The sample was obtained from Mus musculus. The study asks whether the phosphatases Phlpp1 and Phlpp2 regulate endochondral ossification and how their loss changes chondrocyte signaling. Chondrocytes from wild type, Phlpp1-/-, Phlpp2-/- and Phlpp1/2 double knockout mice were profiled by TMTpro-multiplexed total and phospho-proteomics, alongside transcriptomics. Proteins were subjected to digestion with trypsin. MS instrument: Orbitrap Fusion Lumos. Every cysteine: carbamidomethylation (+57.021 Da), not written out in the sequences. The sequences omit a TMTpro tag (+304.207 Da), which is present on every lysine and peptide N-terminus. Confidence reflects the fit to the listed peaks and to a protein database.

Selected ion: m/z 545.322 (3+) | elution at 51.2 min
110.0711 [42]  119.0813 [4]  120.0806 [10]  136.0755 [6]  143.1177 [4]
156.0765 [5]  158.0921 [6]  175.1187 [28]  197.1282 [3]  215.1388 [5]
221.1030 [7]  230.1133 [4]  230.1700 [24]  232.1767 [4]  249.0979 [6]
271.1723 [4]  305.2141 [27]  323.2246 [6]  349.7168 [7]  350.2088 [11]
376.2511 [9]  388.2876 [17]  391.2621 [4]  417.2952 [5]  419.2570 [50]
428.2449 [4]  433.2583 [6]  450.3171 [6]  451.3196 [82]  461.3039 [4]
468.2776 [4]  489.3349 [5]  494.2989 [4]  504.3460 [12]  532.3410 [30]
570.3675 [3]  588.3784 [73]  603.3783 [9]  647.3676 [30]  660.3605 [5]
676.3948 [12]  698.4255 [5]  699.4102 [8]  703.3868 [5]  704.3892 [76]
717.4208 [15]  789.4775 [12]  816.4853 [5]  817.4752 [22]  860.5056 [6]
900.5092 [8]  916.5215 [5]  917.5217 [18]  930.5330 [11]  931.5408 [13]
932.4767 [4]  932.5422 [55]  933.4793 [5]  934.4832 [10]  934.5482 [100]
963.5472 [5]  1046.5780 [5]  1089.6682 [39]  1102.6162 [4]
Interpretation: NIN(deam)GITQHK (very high, 99%)
Modified residues: deamidation on N3 | Calculated mass: 1632.9445 Da | Explained intensity: 52% | Cleavages seen: 7 of 8 | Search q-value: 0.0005 | Organism: Mus musculus | Residues whose order the peaks leave open: T6-Q7
Marked peaks: 110.0711 is immonium H | 197.1282 is internal IT-H2O | 215.1388 is internal IT | 230.1133 is internal TQ | 305.2141 is intact tag | 350.2088 is y3-NH3++ | 391.2621 is a1 | 419.2570 is b1 | 451.3196 is y1 | 494.2989 is y6++ | 504.3460 is a2 | 532.3410 is b2 | 570.3675 is y2-H2O | 588.3784 is y2 | 647.3676 is b3 | 676.3948 is a4 | 698.4255 is y3-H2O | 699.4102 is y3-NH3 | 704.3892 is b4 | 789.4775 is a5 | 817.4752 is b5 | 900.5092 is b6-H2O | 1046.5780 is b7 | 1102.6162 is y7